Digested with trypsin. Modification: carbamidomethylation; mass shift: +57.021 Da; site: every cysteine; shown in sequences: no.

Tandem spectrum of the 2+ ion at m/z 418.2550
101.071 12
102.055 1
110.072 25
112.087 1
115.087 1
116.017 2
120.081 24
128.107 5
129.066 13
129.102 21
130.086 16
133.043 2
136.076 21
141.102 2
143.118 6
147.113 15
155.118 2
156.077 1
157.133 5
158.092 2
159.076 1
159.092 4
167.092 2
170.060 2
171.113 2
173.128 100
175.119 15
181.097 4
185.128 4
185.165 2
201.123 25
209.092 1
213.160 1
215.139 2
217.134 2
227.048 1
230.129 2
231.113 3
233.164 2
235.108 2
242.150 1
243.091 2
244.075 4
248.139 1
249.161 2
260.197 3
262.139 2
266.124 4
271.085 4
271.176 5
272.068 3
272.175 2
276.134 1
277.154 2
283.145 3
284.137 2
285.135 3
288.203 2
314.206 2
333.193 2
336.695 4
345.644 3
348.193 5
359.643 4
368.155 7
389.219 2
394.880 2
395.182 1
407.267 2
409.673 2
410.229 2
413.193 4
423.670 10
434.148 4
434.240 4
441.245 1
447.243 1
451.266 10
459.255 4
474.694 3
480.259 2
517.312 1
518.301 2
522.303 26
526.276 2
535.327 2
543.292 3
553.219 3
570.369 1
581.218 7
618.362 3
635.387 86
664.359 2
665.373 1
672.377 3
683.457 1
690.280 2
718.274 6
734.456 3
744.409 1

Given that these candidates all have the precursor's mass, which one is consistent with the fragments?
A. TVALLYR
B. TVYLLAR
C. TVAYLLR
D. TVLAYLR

D fits best. A count of matched b and y ions gives 5 for A, 4 for B, 5 for C and 8 for D.

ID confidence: 0.99
Peaks accounted for:
  173.128 a2
  635.387 y5
  522.303 y4
  201.123 b2
  136.076 immonium Y
  175.119 y1
  451.266 y3
  271.176 y2-17
  348.193 int. LAY
  157.133 int. LA-28
  434.240 y3-17
  185.128 int. LA
  618.362 y5-17
  734.456 y6
  158.092 y1-17
  288.203 y2
  185.165 int. VL-28
  249.161 int. YL-28
  277.154 int. YL
  235.108 int. AY
  314.206 b3
  112.087 immonium R-17
  213.160 int. VL